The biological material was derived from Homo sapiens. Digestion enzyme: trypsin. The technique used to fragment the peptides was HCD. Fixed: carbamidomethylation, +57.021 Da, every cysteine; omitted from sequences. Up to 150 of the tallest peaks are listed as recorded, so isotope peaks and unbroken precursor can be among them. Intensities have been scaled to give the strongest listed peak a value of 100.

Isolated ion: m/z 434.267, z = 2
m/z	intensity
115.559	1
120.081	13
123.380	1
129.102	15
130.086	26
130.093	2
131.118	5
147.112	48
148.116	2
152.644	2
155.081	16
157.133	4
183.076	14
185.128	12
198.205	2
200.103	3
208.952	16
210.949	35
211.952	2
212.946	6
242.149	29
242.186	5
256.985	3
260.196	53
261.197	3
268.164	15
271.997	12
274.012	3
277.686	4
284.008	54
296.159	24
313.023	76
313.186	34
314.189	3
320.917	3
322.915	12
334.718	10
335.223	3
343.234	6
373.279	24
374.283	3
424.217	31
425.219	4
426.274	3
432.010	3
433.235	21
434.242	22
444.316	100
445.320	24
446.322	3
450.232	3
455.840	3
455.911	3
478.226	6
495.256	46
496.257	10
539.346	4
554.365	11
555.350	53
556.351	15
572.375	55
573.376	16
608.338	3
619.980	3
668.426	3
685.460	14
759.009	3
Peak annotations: 129.102 y1-H2O; 130.086 y1-NH3; 147.112 y1; 148.116 y1 iso1; 155.081 a2; 157.133 int AL-CO; 183.076 b2; 185.128 int AL; 200.103 int QA; 242.149 int LQ; 242.186 y2-H2O; 260.196 y2; 261.197 y2 iso1; 268.164 a3; 296.159 b3; 313.186 int ALQ; 314.189 int ALQ iso1; 334.718 y6-NH3 2+; 335.223 y6-NH3 2+ iso1; 343.234 y6 2+; 373.279 y3; 374.283 y3 iso1; 424.217 b4; 425.219 b4 iso1; 444.316 y4; 445.320 y4 iso1; 446.322 y4 iso2; 478.226 b5-NH3; 495.256 b5; 496.257 b5 iso1; 555.350 y5-NH3; 556.351 y5-NH3 iso1; 572.375 y5; 573.376 y5 iso1; 608.338 b6; 668.426 y6-NH3; 685.460 y6
First choice: (pyro)-QALQALLK
Probability correct: 0.99
Molecular formula: C40H70N10O11
Theoretical neutral mass: 866.5226 Da
Matched intensity: 69%
Bonds covered: 6 of 7